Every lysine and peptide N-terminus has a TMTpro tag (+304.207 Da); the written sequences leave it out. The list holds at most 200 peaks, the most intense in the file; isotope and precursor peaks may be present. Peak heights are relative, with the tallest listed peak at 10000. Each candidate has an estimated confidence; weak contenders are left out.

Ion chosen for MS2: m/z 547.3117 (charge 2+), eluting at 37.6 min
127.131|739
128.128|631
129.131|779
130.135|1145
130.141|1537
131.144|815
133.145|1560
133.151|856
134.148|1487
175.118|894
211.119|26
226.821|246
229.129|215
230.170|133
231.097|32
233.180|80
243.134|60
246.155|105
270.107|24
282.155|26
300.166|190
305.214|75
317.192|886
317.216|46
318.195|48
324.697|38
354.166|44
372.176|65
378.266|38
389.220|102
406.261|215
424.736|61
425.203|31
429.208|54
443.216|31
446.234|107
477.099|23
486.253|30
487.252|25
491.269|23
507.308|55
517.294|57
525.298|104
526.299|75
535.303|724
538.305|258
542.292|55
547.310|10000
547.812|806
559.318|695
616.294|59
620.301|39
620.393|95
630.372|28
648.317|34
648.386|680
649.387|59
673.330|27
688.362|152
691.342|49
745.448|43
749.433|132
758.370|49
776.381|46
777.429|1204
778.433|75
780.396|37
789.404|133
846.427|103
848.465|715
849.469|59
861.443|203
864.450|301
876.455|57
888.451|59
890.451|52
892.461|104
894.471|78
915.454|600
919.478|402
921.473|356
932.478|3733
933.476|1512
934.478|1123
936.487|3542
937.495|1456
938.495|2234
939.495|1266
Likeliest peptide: TELEAAR
Estimated confidence: almost certain, 99%
Also possible: none in contention
Molecular formula: C40[13C]7H81N11[15N]2O16
Precursor error: -1.0 ppm
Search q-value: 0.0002
Source protein: Short/branched chain specific acyl-CoA dehydrogenase, mitochondrial (Bd1973, Q6MLN4)
Location: 298-304
Organism: Bdellovibrio bacteriovorus
Measured neutral mass: 1092.609 Da
Fragment assignments: 127.131 [tag reporter]; 128.128 [tag reporter]; 129.131 [tag reporter]; 130.135 [tag reporter]; 130.141 [tag reporter]; 131.144 [tag reporter]; 133.145 [tag reporter]; 133.151 [tag reporter]; 134.148 [tag reporter]; 175.118 [y1]; 229.129 [y2-NH3]; 246.155 [y2]; 300.166 [y3-NH3]; 305.214 [cleaved tag]; 317.192 [y3]; 318.195 [y3+i]; 354.166 [ELE-H2O internal]; 372.176 [ELE internal]; 378.266 [a1]; 406.261 [b1]; 429.208 [y4-NH3]; 443.216 [ELEA internal]; 446.234 [y4]; 507.308 [a2]; 517.294 [b2-H2O]; 535.303 [b2]; 538.305 [parent-H2O^2]; 542.292 [y5-NH3]; 547.310 [parent^2]; 547.812 [parent^2+i]; 559.318 [y5]; 620.393 [a3]; 630.372 [b3-H2O]; 648.386 [b3]; 649.387 [b3+i]; 688.362 [y6]; 749.433 [a4]; 777.429 [b4]; 778.433 [b4+i]; 848.465 [b5]; 849.469 [b5+i]

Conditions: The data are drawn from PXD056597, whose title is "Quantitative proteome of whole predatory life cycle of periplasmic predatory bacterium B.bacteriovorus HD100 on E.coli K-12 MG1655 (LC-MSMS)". organism=Bdellovibrio bacteriovorus HD100. Recorded for this sample: strain: HD100 and K-12 MG1655; material: cell pellet; genotype: wild type; medium: Ca/HEPES buffer. Digestion enzyme: trypsin. For these measurements the instrument was Orbitrap Fusion Lumos.